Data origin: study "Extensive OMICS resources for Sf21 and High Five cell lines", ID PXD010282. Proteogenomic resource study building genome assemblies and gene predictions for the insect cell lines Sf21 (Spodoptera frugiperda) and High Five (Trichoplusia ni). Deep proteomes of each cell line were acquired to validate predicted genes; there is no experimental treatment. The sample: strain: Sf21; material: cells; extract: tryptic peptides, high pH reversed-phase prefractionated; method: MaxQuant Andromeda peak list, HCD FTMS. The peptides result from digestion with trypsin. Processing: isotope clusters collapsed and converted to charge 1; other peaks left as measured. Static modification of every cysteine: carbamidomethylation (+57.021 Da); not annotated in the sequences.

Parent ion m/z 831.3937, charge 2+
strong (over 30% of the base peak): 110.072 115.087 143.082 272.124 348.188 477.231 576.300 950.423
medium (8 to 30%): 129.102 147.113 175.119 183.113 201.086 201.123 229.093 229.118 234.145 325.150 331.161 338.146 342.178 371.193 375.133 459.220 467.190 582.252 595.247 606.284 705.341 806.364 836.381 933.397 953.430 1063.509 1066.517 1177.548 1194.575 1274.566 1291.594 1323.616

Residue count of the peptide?
15 amino acid residues.

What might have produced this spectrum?
AAEVNNLNMEVENSK (prob. 99%)

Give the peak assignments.
a2: 115.087
y1-H2O: 129.102
b2: 143.082
y1: 147.113
int. AE: 201.086
int. EV-CO: 201.123
int. NN: 229.093
int. EV: 229.118
y2: 234.145
b3: 272.124
y3-NH3: 331.161
int. NNL: 342.178
y3: 348.188
b4: 371.193
int. NME: 375.133
y4-H2O: 459.220
y4: 477.231
y5: 576.300
b6-NH3: 582.252
y6: 705.341
y7: 836.381
y8-NH3: 933.397
y8: 950.423
y9: 1063.509
y10: 1177.548
y11-NH3: 1274.566
y11: 1291.594

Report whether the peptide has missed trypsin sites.
No, none.